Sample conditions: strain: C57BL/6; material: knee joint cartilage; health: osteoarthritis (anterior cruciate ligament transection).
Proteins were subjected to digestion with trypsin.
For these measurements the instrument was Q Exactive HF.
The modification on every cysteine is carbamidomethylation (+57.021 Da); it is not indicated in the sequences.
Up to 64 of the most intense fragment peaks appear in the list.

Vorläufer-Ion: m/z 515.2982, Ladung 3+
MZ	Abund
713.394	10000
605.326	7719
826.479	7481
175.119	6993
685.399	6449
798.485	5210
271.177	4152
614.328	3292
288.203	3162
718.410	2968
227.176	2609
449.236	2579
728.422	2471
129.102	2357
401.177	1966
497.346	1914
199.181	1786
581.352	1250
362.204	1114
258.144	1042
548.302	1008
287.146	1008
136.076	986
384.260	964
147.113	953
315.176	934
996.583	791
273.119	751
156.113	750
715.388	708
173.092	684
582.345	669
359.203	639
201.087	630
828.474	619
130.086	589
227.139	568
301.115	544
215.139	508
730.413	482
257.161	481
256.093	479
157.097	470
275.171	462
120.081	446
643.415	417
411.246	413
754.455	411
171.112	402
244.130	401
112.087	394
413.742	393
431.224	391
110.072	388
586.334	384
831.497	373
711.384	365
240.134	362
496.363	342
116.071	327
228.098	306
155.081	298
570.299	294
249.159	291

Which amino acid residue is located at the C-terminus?
K, that is, lysine.

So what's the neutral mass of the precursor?
The value is 1542.873 Da, the product of (m/z − 1.00728) and 3.

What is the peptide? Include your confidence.
* TTRPTGVLLGVSSQK [secure]

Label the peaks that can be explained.
147.113 (y1); 275.171 (y2); 362.204 (y3); 449.236 (y4); 548.302 (y5); 605.326 (y6); 718.410 (y7); 831.497 (y8); 359.203 (b3); 614.328 (b6); 713.394 (b7); 826.479 (b8); 413.742 (b8(2+)); 996.583 (b10); 129.102 (y1-H2O); 130.086 (y1-NH3); 257.161 (y2-H2O); 258.144 (y2-NH3); 173.092 (y3-NH3(2+)); 431.224 (y4-H2O); 586.334 (a6); 685.399 (a7); 798.485 (a8); 157.097 (internal GV); 171.112 (internal LG); 199.181 (internal LL-CO); 227.176 (internal LL); 244.130 (internal GVS); 112.087 (immonium R-NH3)

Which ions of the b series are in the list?
b3, b6, b7, b8 and b10.

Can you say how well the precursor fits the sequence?
theoretical_mz=515.2983; error=-0.1 ppm.

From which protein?
Laminin subunit alpha-2 (Lama2, Q60675), residues 2966 to 2980.